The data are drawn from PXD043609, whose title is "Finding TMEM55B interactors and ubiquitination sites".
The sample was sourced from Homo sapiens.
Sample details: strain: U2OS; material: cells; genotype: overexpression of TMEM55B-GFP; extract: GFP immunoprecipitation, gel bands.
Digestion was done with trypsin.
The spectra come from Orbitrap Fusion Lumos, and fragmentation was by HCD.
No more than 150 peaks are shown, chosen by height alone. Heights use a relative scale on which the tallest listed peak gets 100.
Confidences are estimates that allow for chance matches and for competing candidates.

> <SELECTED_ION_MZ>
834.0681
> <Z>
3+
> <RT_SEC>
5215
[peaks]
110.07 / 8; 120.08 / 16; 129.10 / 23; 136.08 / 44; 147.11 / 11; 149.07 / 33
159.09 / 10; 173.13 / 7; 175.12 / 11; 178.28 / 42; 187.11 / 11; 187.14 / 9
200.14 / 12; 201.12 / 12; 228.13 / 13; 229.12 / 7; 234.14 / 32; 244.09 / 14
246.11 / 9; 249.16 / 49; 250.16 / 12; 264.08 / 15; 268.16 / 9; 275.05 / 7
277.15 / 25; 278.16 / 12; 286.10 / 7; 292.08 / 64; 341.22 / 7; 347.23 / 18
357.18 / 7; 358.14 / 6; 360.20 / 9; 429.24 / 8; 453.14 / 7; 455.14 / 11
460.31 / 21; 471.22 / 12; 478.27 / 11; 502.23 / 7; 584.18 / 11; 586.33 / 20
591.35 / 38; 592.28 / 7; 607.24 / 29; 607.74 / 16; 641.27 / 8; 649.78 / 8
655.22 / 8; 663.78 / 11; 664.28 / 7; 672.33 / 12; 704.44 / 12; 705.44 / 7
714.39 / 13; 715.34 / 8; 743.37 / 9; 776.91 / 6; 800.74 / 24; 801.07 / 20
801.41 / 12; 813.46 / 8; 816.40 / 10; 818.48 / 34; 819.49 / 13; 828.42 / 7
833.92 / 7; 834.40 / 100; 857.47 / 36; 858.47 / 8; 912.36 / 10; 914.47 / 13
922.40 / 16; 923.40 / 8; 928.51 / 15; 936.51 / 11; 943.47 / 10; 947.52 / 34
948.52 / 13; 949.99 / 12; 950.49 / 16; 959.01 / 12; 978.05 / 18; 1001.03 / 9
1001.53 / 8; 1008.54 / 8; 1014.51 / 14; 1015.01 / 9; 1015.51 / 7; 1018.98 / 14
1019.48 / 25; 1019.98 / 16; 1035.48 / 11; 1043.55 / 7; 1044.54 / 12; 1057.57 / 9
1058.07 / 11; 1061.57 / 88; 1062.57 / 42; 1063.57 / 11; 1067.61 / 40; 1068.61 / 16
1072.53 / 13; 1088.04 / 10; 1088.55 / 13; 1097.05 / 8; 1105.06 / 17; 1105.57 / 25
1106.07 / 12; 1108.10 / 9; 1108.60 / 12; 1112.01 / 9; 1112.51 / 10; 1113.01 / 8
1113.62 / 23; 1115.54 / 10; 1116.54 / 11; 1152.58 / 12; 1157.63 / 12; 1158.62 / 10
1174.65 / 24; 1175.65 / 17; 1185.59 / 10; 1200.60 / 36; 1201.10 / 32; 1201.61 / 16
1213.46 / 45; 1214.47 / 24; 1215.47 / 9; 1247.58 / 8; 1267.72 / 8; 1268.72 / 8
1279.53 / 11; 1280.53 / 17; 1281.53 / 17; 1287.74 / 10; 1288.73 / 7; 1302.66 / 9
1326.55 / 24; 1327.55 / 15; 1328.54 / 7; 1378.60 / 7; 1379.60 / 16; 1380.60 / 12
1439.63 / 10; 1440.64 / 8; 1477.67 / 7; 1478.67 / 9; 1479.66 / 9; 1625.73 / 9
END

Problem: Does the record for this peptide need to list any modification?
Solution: Yes (carbamidomethylation on C2).

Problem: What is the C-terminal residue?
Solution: Lysine (K).

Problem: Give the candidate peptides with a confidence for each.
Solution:
1. MC[Carbamidomethyl]YEAKEWDLLNENIMLLSK [confident, 99%]

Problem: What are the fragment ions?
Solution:
y1-H2O: 129.10
imm Y: 136.08
y1: 147.11
imm W: 159.09
internal LS-CO: 173.13
internal AK: 200.14
internal LS: 201.12
internal LN: 228.13
internal DL: 229.12
y2: 234.14
internal NE: 244.09
a2: 264.08
b2: 292.08
internal LLN: 341.22
y3: 347.23
internal LNE: 357.18
internal NEN: 358.14
internal C[Carbamidomethyl]YE: 453.14
b3: 455.14
y4: 460.31
internal LNEN: 471.22
b4: 584.18
y5: 591.35
b9++: 607.24
b9++ 13C: 607.74
b5: 655.22
b10++: 663.78
b10++ 13C: 664.28
y6: 704.44
y6 13C: 705.44
y7: 818.48
y7 13C: 819.49
b7: 912.36
y8: 947.52
y8 13C: 948.52
y16-NH3++: 950.49
y16++: 959.01
y9-H2O: 1043.55
y9-NH3: 1044.54
y9: 1061.57
y9 13C: 1062.57
y9 13C2: 1063.57
y18++: 1105.06
y18++ 13C: 1105.57
y18++ 13C2: 1106.07
y10-NH3: 1157.63
y10-NH3 13C: 1158.62
y10: 1174.65
y10 13C: 1175.65
b9: 1213.46
b9 13C: 1214.47
b9 13C2: 1215.47
y11: 1287.74
y11 13C: 1288.73
b10: 1326.55
b10 13C: 1327.55
b11: 1439.63
b11 13C: 1440.64

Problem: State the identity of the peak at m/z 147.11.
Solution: You are looking at y1 at m/z 147.11, which corresponds to the last residue (K), charge 1+.

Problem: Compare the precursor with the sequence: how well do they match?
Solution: The calculated m/z comes out at 834.0689, for an error of -0.9 ppm.

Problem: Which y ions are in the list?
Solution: y1, y2, y3, y4, y5, y6, y7, y8, y9, y10, y11, y16 and y18.